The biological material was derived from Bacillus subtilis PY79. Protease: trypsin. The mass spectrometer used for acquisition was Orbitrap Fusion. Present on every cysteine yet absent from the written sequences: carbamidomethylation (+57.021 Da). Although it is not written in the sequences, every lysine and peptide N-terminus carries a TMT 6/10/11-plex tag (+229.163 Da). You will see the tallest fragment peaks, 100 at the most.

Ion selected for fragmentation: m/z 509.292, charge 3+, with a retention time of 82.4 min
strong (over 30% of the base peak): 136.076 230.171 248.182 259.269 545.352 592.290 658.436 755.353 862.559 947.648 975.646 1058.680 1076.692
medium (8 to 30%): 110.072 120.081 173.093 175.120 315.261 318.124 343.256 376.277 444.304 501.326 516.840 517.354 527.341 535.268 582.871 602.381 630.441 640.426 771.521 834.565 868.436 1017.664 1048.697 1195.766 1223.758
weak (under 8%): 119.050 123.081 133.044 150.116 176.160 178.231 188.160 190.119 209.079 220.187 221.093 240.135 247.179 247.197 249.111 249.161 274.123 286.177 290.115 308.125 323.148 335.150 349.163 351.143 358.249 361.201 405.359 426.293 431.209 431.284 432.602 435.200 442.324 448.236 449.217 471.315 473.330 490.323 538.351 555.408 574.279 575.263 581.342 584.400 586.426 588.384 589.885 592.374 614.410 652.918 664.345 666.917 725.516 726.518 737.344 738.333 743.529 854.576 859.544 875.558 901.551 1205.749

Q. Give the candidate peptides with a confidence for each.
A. ITTLLYGSLCR
Confidence: 99%

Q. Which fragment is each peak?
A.
mz,ion
133.044,immonium C(cam)
136.076,immonium Y
175.120,y1
230.171,whole tag
290.115,int(YGS-H2O)
308.125,int(YGS)
315.261,a1
318.124,y2-NH3
335.150,y2
343.256,b1
426.293,b2-H2O
431.209,y3-NH3
444.304,b2
448.236,y3
517.354,a3
527.341,b3-H2O
535.268,y4
545.352,b3
574.279,y5-H2O
575.263,y5-NH3
592.290,y5
630.441,a4
640.426,b4-H2O
658.436,b4
737.344,y6-H2O
738.333,y6-NH3
743.529,a5
755.353,y6
771.521,b5
868.436,y7